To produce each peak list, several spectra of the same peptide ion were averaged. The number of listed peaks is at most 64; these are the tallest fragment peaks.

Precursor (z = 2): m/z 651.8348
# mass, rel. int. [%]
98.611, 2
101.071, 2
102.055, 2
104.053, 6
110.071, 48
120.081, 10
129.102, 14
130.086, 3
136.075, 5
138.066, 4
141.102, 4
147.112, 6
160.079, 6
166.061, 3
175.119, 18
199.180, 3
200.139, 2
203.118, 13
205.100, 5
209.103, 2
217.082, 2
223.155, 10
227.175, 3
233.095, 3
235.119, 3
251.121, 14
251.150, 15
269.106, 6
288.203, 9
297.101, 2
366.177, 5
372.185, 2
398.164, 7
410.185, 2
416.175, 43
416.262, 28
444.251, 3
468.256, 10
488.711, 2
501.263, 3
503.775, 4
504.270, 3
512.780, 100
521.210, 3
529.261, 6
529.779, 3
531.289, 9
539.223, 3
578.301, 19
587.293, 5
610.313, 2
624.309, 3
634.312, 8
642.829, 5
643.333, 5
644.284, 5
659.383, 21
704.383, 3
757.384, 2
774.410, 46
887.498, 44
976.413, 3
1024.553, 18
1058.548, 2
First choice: FMHLDKDGAIR [0.99]
Modifications: none | Formula: C57H91N17O16S | Explained intensity: 79% | Cleavages seen: 9 of 10 | Species: Escherichia coli
Assigned peaks: Imm-M at 104.05, Imm-H at 110.07, Imm-F at 120.08, y1+ at 175.12, internal-HL-CO at 223.16, a2+ at 251.12, internal-HL at 251.15, internal-MH at 269.11, y2+ at 288.20, internal-HLD at 366.18, internal-KDGA at 372.19, b3-H2O+ at 398.16, b3+ at 416.18, y4+ at 416.26, y8++ at 444.25, a4+ at 501.26, y9-H2O++ at 503.78, y9-NH3++ at 504.27, y9++ at 512.78, b4+ at 529.26, y5+ at 531.29, y10++ at 578.30, precursor-H2O++ at 642.83, precursor-H2O++ isotope at 643.33, b5+ at 644.28, y6+ at 659.38, y7-NH3+ at 757.38, y7+ at 774.41, y8+ at 887.50, y9+ at 1024.55

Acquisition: The sample analysed here came from Escherichia coli. Fragmentation used: HCD.